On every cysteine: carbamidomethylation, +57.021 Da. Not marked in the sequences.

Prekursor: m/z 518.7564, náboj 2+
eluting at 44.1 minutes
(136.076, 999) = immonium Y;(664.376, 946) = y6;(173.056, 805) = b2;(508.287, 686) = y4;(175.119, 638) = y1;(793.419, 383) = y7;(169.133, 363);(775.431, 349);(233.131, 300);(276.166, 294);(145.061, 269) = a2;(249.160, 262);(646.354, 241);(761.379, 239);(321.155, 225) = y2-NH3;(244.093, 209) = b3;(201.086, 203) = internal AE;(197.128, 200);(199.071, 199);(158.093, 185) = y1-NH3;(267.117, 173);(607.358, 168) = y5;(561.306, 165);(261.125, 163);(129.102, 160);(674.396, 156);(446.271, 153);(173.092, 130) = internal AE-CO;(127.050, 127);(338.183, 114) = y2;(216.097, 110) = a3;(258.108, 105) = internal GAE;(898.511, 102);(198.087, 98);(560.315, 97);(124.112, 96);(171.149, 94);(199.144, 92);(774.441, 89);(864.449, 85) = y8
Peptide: N[+0.9840]GAEGVGLYR
Certainty: confident
Other contenders: -
Formula: C44H69N13O16 | Theoretical neutral mass: 1035.4985 Da | Error: -0.3 ppm | Backbone bonds with an ion: 7 of 9 | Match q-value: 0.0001 | From protein: Phosphoenolpyruvate-protein phosphotransferase (ptsI, B4EZR7) | Protein positions: 287-296 | Protein's organism: Proteus mirabilis

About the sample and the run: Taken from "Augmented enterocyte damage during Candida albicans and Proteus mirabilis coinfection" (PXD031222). The study's record names Candida albicans and Proteus mirabilis HI4320. Experimental condition: strain: HI4320; medium: KBM cell culture medium; treatment: none (unconditioned medium); time: 5 h. Proteins were cut into peptides with trypsin. The instrument was Q Exactive HF.